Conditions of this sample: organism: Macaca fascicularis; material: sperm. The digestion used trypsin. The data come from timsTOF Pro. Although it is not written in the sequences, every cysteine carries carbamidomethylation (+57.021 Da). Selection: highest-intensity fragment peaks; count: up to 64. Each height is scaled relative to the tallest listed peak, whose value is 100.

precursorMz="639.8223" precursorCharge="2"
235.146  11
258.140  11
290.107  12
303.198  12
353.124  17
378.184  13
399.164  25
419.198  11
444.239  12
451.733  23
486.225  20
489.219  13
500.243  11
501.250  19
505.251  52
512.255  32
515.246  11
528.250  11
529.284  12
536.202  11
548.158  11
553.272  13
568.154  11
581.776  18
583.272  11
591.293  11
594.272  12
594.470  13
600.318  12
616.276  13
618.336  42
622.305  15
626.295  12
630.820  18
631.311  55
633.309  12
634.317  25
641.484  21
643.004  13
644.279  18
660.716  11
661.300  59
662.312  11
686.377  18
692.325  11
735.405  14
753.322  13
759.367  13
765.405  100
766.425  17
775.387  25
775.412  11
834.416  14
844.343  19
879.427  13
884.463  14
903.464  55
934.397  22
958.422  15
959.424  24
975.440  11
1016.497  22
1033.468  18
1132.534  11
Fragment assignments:
m/z 303.198: y3 +GVK
m/z 505.251: y5 +SD
m/z 618.336: y6 +I
m/z 765.405: y7 +F
m/z 451.733: y8++ +H
m/z 1016.497: y9 +N
m/z 661.300: b5
m/z 1033.468: b9
m/z 1132.534: b10 +V
m/z 600.318: y6-H2O
m/z 884.463: y8-H2O
m/z 500.243: y9-NH3++
m/z 581.776: y10-NH3++
m/z 644.279: b5-NH3
m/z 958.422: b8-H2O
m/z 959.424: b8-NH3
m/z 633.309: a5
m/z 630.820: precursor-H2O++
m/z 631.311: precursor-NH3++
m/z 512.255: int NHFI
What it could be:
* VYNHFISDGVK 99%
Mods: none
Formula: C59H87N15O17
Calculated monoisotopic mass: 1277.6404 Da
Bond coverage: 8 of 10
Measured neutral mass: 1277.630 Da
Order not shown by the fragments: V1-Y2, S7-D8